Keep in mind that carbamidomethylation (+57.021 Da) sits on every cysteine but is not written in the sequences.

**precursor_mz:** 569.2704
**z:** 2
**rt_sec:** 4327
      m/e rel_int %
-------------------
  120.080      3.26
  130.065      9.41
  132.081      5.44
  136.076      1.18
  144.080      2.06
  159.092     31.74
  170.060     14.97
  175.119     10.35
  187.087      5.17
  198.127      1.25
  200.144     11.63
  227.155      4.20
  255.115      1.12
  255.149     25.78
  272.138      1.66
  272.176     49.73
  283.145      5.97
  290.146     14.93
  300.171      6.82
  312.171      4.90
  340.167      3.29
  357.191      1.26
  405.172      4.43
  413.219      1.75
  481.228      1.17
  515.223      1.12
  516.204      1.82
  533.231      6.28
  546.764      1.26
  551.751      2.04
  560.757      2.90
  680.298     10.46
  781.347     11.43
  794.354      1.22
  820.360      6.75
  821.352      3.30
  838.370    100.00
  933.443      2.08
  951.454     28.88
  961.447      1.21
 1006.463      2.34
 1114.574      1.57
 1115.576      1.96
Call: WLGTFQDDR
Confidence in the match: 99%
Also possible: none
PTMs: none
Molecular formula: C51H72N14O16
Error: +1.0 ppm
Backbone bonds with an ion: 8 of 8
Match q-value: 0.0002
Organism: Ramazzottius varieornatus
Observed mass: 1136.526 Da
Stretches of unproven order: none
Peak identities: 175.119 -> y1, 290.146 -> y2, 405.172 -> y3, 533.231 -> y4, 680.298 -> y5, 781.347 -> y6, 838.370 -> y7, 951.454 -> y8, 300.171 -> b2, 357.191 -> b3, 272.138 -> y2-H2O, 515.223 -> y4-H2O, 516.204 -> y4-NH3, 820.360 -> y7-H2O, 933.443 -> y8-H2O, 272.176 -> a2, 560.757 -> p-NH3++, 120.080 -> imm. F, 159.092 -> imm. W

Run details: The study's record names Ramazzottius varieornatus and Hypsibius exemplaris. Storage cells from 100 starved adults per replicate isolated in HBSS, filtered (35 µm), processed with iST kit (lysis, trypsin digestion); nanoLC C18 120 min gradient, Orbitrap Exploris 480 with FAIMS (CV -45/-60), DDA HCD. The sample: material: storage cells; treatment: starved 48 h. Protease for the digest: trypsin. Peptides were fragmented with HCD and the spectra were recorded on Orbitrap Exploris 480.